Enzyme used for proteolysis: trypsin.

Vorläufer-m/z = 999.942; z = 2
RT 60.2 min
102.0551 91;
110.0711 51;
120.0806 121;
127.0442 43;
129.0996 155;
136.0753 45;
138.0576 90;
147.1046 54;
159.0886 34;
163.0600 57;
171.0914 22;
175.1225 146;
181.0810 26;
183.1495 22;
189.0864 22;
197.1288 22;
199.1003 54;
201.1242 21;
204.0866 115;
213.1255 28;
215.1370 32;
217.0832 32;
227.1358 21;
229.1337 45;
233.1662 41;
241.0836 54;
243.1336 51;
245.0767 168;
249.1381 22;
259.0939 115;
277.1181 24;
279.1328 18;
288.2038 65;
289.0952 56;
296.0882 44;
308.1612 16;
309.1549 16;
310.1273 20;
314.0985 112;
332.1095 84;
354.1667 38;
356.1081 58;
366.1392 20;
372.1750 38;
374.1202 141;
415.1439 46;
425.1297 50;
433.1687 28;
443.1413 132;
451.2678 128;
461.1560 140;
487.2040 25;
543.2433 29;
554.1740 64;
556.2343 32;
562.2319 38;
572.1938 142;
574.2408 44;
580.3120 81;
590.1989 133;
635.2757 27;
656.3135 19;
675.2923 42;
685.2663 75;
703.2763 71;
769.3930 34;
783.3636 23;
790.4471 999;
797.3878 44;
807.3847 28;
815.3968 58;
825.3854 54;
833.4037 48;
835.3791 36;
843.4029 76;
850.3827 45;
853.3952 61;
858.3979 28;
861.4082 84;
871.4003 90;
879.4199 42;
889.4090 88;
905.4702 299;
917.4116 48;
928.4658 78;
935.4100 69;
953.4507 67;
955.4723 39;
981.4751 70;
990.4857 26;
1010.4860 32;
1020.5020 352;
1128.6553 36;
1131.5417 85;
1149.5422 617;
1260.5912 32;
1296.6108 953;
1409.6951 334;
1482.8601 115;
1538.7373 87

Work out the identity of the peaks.
288.2038,y2
451.2678,y3
580.3120,y4
790.4471,y6
905.4702,y7
1020.5020,y8
1149.5422,y9
1296.6108,y10
1409.6951,y11
1538.7373,y12
217.0832,b2
332.1095,b3
461.1560,b4
590.1989,b5
703.2763,b6
1131.5417,y9-H2O
825.3854,y13-H2O^2
314.0985,b3-H2O
443.1413,b4-H2O
685.2663,b6-H2O
102.0551,a1
189.0864,a2
241.0836,internal EE-H2O
243.1336,internal EL
245.0767,internal DE
259.0939,internal EE
277.1181,internal FE
354.1667,internal EEL-H2O
356.1081,internal DEE-H2O
372.1750,internal EEL
374.1202,internal DEE
487.2040,internal DEEL
120.0806,immonium F
136.0753,immonium Y

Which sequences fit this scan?
ESDEELFEDDPIEYIR
P(correct): 99%
Alternative assignments: none found

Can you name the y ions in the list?
y2, y3, y4, y6, y7, y8, y9, y10, y11 and y12.

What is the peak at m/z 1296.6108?
Peak m/z 1296.6108 -> y10: the last 10 residues (FEDDPIEYIR), charge 1+.

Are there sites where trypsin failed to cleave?
No.

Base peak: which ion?
The peak at m/z 790.4471 comes from y6, that is, the last 6 residues (PIEYIR), charge 1+.